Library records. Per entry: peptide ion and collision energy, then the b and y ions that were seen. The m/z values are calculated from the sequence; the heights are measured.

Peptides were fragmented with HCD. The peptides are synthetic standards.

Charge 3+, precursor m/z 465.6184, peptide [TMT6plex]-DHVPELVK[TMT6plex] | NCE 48
814.524;1 y5+
717.471;6 y4+
588.428;12 y3+
581.324;10 b3+
482.256;66 b2+
475.344;25 y2+
376.276;42 y1+
345.197;100 b1+
241.632;4 b2++

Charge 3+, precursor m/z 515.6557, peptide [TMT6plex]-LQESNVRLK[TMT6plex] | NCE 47
1202.705;5 y8+
1169.684;2 b8+
1074.647;4 y7+
945.604;5 y6+
900.499;10 b6+
858.572;2 y5+
801.430;35 b5+
687.387;32 b4+
645.461;2 y3+
601.856;16 y8++
600.355;51 b3+
528.804;9 b7++
489.360;82 y2+
473.306;23 y6++
471.313;77 b2+
429.790;3 y5++
376.276;100 y1+
372.768;8 y4++
343.254;73 b1+
323.234;4 y3++

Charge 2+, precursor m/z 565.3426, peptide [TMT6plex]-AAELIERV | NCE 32
856.498;10 b6+
829.478;7 y7+
758.441;2 y6+
727.455;15 b5+
629.398;6 y5+
614.371;15 b4+
516.314;100 y4+
506.803;13 b7++
501.287;13 b3+
403.230;2 y3+
372.244;3 b2+
301.207;6 b1+
274.187;11 y2+

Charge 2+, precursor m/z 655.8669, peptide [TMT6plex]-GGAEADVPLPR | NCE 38
1039.562;3 b9+
1024.542;2 y10+
926.478;3 b8+
896.484;1 y8+
829.425;17 b7+
767.441;4 y7+
730.357;72 b6+
696.404;1 y6+
615.330;7 b5+
581.377;100 y5+
544.293;15 b4+
482.309;19 y4+
415.250;7 b3+
385.256;2 y3+
344.213;5 b2+
287.192;7 b1+
272.172;21 y2+
175.119;11 y1+

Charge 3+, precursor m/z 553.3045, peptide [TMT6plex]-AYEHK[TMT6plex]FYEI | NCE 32
928.534;10 y5+
763.906;23 b8++
730.372;3 b4+
699.385;20 b7++
617.853;51 b6++
593.313;44 b3+
571.276;1 y4+
544.319;100 b5++
533.300;4 y6++
464.271;7 b2+
424.208;3 y3+
365.690;56 b4++
301.207;4 b1+
261.145;6 y2+
132.102;7 y1+

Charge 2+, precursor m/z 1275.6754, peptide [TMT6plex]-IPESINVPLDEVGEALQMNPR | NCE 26
1781.885;15 y16+
1721.916;7 b14+
1667.842;8 y15+
1568.774;94 y14+
1535.852;6 b12+
1436.783;6 b11+
1307.741;39 b10+
1243.610;81 y11+
1114.567;10 y10+
1104.552;100 y20++
1015.499;10 y9+
982.577;79 b7+
883.509;19 b6+
829.435;12 y7+
769.466;13 b5+
656.382;6 b4+
645.314;8 y5+
569.350;12 b3+
386.215;6 y3+
343.254;69 b1+
272.172;5 y2+

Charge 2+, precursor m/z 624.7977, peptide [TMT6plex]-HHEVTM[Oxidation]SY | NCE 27
833.447;48 b5+
732.399;100 b4+
633.331;57 b3+
534.261;61 b7++
517.196;17 y4+
504.288;35 b2+
490.745;67 b6++
417.227;35 b5++
416.149;31 y3+
366.703;27 b4++

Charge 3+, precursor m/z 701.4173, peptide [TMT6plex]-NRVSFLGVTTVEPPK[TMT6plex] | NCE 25
766.935;14 b12++
702.414;100 b11++
699.424;3 y4+
652.880;3 b10++
570.381;9 y3+
473.328;1 y2+
376.276;1 y1+
285.694;3 y3++

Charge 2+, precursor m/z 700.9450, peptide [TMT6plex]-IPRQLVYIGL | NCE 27
1212.767;2 b8+
1099.682;9 b7+
1058.636;26 y9+
936.619;7 b6+
837.551;2 b5+
635.398;38 b9++
606.887;100 b8++
596.408;2 b3+
564.339;1 y5+
550.345;30 b7++
468.813;9 b6++
465.271;5 y4+
419.279;3 b5++
343.254;38 b1+
302.207;8 y3+
189.123;7 y2+
132.102;2 y1+